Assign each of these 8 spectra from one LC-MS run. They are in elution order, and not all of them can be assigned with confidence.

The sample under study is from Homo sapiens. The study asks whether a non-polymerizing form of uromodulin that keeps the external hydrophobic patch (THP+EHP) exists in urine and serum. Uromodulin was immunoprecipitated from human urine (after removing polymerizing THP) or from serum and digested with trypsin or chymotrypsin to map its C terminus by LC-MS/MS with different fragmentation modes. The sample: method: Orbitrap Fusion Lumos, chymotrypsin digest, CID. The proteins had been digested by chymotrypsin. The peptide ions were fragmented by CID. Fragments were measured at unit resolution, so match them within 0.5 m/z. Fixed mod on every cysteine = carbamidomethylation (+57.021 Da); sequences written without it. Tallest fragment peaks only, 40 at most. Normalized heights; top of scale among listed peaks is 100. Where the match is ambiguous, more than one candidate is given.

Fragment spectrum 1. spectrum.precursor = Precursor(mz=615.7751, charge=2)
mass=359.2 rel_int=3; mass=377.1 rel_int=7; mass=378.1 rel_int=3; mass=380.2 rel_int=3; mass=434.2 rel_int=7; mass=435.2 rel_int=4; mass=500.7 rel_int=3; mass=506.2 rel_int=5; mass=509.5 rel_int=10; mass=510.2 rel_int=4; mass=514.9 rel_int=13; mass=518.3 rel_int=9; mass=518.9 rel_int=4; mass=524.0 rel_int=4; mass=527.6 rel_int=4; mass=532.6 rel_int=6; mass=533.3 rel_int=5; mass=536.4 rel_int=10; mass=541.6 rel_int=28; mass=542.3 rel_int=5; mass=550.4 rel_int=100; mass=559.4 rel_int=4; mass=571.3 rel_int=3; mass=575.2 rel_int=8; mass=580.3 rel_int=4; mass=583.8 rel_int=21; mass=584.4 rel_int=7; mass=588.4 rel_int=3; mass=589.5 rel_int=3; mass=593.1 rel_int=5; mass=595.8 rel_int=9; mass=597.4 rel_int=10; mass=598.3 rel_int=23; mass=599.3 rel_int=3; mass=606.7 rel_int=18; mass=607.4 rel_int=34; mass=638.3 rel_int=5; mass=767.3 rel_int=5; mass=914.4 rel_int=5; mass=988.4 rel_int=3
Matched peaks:
988.4: y8
380.2: b3
638.3: b5
767.3: b6
914.4: b7
514.9: b8++
550.4: b9++
575.2: y5-H2O
606.7: prec-H2O++
First choice: KNHEEEM(+15.99)NAL
Match confidence: 99%
Formula: C49H79N15O20S
Backbone bonds with an ion: 7 of 9
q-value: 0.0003

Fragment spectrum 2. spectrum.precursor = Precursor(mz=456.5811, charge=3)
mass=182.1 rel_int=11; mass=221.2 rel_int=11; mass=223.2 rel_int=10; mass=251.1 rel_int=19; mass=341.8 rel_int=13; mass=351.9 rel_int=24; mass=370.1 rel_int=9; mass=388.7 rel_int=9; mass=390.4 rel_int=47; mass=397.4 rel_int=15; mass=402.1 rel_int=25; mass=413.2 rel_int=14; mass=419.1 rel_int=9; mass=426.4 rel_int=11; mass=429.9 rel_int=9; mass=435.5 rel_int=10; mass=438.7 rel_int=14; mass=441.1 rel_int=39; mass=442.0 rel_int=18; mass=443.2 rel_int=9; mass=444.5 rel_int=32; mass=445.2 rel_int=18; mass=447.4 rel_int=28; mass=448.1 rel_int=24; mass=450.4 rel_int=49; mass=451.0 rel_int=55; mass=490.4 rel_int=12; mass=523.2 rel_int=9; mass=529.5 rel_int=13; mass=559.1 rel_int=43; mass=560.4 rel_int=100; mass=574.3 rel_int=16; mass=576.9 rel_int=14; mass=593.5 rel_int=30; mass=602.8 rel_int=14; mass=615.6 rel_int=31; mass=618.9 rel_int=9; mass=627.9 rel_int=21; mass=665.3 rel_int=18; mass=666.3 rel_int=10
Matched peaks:
182.1: y1
665.3: y6
397.4: y7++
490.4: y9++
559.1: y10++
615.6: y11++
251.1: b2
445.2: b4
574.3: b5
351.9: b6++
444.5: b8++
529.5: b10++
593.5: b11++
370.1: b3-H2O
223.2: a2 or b4++
450.4: prec-H2O+++
666.3: y6 isotope
First choice: HLHGEKGKLGQY via the M+1 peak
Match confidence: 99%
Formula: C61H95N19O17
Backbone bonds with an ion: 9 of 11
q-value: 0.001

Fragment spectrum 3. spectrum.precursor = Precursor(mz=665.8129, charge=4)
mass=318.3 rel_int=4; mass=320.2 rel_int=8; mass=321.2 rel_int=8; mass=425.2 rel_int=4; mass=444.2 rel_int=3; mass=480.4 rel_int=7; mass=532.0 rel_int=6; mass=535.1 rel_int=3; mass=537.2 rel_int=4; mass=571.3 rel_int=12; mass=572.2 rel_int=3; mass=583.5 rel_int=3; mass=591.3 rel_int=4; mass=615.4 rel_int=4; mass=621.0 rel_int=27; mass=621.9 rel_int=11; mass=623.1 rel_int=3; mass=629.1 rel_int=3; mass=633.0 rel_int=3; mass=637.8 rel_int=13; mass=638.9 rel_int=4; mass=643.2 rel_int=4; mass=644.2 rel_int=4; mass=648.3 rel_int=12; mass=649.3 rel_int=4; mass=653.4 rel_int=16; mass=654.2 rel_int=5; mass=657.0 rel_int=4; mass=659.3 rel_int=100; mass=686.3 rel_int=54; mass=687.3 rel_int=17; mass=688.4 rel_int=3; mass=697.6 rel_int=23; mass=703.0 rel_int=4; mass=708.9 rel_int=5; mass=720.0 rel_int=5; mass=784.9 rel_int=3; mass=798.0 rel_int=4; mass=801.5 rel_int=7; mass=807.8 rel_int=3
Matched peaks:
537.2: y5
621.0: y15+++
697.6: y17+++
571.3: b5
686.3: b6
801.5: b7
659.3: b11++
653.4: y16-H2O+++ or y16-NH3+++
572.2: b5 isotope
687.3: b6 isotope
First choice: IREGDDDRTVCREIRHN(+0.98)STGCL
Match confidence: 65%

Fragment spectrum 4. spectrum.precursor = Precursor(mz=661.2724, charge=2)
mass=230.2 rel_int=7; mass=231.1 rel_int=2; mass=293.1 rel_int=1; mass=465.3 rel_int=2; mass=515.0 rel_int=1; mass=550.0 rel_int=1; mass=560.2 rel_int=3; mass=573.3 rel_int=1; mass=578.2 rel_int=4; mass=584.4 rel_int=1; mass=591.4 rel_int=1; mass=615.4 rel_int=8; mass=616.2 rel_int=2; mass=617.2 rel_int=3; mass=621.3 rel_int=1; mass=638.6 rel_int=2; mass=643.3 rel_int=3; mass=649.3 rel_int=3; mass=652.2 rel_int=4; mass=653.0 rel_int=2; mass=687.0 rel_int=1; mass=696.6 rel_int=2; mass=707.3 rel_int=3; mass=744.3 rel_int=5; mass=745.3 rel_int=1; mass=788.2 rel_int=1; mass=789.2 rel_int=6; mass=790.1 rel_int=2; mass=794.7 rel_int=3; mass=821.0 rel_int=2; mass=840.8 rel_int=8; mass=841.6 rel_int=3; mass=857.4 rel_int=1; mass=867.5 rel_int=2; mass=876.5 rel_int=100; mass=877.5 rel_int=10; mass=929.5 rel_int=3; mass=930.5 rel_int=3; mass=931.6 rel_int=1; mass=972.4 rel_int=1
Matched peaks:
615.4: y5
744.3: y6
465.3: b4
578.2: b5
707.3: b6
616.2: y5 isotope
745.3: y6 isotope
First choice: SDFDIEPHTTC
Match confidence: 90%
Formula: C55H80N14O22S
Backbone bonds with an ion: 3 of 10
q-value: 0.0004

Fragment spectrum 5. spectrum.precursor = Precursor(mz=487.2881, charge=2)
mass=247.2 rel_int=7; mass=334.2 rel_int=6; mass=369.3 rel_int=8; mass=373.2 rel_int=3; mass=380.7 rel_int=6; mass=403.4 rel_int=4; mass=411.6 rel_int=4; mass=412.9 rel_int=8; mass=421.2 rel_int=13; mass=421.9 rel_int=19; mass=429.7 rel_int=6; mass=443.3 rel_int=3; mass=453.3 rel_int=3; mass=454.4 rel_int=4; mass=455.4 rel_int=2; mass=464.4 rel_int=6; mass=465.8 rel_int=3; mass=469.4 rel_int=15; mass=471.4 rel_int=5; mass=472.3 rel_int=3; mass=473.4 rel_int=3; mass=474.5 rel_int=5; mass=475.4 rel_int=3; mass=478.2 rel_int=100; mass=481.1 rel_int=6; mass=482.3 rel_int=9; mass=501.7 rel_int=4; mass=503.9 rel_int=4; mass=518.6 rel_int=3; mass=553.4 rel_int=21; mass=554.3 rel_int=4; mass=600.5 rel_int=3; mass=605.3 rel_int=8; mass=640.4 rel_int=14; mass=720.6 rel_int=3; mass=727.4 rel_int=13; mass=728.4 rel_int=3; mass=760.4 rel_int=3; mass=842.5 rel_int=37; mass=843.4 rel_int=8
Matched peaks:
247.2: y2
334.2: y3
421.2: y4
605.3: y6
369.3: b3
482.3: b4
553.4: b5
640.4: b6
727.4: b7
842.5: b8
421.9: b8++
464.4: b4-H2O
412.9: b8-H2O++
454.4: a4
478.2: prec-H2O++
554.3: b5 isotope
728.4: b7 isotope
843.4: b8 isotope
First choice: RLVIASSDL
Match confidence: 99%
Formula: C42H76N12O14
Backbone bonds with an ion: 6 of 8
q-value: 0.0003

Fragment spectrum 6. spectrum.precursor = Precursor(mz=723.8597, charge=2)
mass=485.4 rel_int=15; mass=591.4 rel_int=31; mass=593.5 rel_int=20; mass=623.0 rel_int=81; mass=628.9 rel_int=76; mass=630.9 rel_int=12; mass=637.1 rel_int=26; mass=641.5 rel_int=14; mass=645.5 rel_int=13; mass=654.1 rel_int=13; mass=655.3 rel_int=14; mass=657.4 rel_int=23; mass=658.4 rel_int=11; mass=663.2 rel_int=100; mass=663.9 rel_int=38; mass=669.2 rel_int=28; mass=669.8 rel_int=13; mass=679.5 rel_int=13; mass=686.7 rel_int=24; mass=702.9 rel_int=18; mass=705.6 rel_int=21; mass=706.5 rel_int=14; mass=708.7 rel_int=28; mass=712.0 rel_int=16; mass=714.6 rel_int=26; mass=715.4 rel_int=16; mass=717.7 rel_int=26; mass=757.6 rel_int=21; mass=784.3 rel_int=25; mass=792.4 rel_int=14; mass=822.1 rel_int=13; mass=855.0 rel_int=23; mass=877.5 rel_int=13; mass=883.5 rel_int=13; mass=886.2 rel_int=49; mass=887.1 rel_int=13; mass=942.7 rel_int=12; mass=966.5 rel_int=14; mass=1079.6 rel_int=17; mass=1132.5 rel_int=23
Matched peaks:
792.4: y7
1132.5: y10
630.9: y11++
655.3: b6
966.5: b9
1079.6: b10
First choice: SVKPQDPDVLDSF
Match confidence: 90%
Formula: C64H99N15O23
Backbone bonds with an ion: 5 of 12
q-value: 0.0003

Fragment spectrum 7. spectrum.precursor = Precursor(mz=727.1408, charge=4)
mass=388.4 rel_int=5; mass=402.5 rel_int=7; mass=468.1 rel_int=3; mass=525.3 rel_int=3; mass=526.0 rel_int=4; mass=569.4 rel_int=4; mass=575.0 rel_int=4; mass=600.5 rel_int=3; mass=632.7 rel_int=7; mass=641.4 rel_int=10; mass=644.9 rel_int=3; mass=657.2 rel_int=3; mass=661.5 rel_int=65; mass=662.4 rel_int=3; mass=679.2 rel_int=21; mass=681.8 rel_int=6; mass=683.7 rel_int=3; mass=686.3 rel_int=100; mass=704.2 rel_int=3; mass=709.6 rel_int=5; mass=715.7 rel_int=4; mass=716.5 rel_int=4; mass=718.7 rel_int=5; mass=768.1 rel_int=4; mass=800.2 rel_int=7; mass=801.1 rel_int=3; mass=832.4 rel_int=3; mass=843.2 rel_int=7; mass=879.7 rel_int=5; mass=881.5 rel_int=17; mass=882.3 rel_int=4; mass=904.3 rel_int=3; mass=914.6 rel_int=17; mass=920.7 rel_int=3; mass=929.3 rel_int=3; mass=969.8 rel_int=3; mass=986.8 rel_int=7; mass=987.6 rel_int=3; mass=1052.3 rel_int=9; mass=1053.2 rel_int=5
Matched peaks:
686.3: y11++
879.7: y15++
1052.3: y18++
569.4: b5
768.1: b14++
881.5: b23+++
914.6: b24+++
First choice: SIRLVPHMN(+0.98)VSAVEKQVTRHLEDVF
Match confidence: 90%
Formula: C128H209N37O38S
Backbone bonds with an ion: 6 of 24
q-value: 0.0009

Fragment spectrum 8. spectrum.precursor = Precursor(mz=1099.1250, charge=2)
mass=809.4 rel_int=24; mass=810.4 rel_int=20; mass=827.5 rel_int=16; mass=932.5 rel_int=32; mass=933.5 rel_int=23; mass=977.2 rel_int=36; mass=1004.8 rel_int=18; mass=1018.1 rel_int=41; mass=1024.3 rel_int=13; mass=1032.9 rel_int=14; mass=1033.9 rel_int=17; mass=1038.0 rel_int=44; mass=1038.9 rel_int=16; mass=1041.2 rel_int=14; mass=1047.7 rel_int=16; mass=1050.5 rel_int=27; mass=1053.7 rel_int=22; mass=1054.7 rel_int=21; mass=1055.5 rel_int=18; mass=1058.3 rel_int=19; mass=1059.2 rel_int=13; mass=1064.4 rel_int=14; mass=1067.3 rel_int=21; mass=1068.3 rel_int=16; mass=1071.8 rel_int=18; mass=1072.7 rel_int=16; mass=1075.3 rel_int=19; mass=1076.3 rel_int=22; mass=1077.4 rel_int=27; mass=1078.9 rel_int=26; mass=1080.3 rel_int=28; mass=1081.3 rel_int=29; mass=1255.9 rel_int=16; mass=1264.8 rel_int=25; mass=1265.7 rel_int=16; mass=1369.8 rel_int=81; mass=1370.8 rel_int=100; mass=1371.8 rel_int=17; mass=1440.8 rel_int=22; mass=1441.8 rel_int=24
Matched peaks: none made
First choice: unidentified